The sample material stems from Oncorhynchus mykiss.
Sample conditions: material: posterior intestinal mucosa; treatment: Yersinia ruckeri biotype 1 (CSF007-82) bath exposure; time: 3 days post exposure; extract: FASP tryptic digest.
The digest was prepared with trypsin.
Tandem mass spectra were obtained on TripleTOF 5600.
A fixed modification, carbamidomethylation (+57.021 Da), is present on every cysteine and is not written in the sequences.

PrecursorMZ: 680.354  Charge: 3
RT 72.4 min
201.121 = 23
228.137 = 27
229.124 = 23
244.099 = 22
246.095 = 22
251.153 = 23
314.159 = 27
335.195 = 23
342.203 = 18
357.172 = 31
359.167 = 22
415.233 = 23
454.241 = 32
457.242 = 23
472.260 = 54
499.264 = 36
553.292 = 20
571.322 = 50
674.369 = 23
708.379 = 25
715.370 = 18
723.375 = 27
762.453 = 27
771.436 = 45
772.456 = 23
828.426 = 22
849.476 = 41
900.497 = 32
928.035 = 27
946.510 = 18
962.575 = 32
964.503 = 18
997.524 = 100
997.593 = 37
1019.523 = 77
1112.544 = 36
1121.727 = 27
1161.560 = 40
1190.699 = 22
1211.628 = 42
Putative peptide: MNLQDLLVDPETVVHSTK (90%)
Modified residues: none
Chemical formula: C88H147N23O30S
Calculated monoisotopic mass: 2038.0405 Da
Matched intensity: 38%
Backbone bonds with an ion: 8 of 17
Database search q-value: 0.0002
From protein: B30.2/SPRY domain-containing protein (GSONMT00061512001, A0A060WJB1)
Taxon: Oncorhynchus mykiss
Precursor neutral mass: 2038.040 Da
Peaks accounted for: y3 = 335.195; y4 = 472.260; y5 = 571.322; y7 = 771.436; y9 = 997.524; y9++ = 499.264; y10 = 1112.544; y11 = 1211.628; b2 = 246.095; b7 = 828.426; y4-H2O = 454.241; int DLL = 342.203